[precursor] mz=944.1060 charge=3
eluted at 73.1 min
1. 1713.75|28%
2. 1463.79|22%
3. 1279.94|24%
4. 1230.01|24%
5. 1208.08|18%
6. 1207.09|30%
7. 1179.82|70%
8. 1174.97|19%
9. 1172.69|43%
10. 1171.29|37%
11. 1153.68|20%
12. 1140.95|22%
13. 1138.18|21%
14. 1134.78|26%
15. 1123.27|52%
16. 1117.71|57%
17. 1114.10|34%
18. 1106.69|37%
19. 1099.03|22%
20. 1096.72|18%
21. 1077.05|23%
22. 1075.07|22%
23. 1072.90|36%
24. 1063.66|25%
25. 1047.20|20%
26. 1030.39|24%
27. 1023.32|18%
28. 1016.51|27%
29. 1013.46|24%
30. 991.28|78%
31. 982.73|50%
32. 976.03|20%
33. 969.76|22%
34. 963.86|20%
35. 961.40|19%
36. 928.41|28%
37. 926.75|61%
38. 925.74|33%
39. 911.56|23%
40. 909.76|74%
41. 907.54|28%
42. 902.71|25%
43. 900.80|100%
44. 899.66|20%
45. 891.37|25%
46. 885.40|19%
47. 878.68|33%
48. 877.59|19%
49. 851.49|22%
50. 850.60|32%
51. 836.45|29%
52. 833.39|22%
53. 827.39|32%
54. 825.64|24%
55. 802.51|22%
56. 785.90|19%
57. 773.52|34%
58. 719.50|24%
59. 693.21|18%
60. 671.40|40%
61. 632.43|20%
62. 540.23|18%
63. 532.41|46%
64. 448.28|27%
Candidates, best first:
1. GSQEALTYYFTDSSYSQELQINTGK (99%)
Elemental formula: C124H184N30O46
Calculated monoisotopic mass: 2829.2981 Da
Precursor mass error: -0.7 ppm
Explained intensity: 40%
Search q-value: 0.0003
Protein: DUF3048 domain-containing protein (SAMN02745229_01244, A0A1M5X2G3)
Location: 346-370
Protein's organism: Butyrivibrio fibrisolvens
Measured neutral mass: 2829.296 Da
Order not shown by the fragments: G1-Q3, E4-A5, F10-S13, S14-Y15, S16-Q17, L19-Q20, I21-K25
Fragment assignments:
532.41,y5
773.52,y7
833.39,b8-NH3
850.60,b8
851.49,b8 isotope
900.80,b16++ or y16-H2O++
902.71,y8
909.76,y16++
991.28,y17++
1013.46,b9
1063.66,y18-H2O++
1072.90,y18++
1077.05,b19-H2O++
1117.71,y10
1123.27,y19++
1179.82,y20++
1279.94,y22++
1463.79,b13
1713.75,b15

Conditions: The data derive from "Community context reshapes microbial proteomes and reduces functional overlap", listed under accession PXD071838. Proteolytic enzyme: trypsin. Which fragmentation method? CID. Low-resolution MS/MS; allow 0.5 m/z on fragment masses.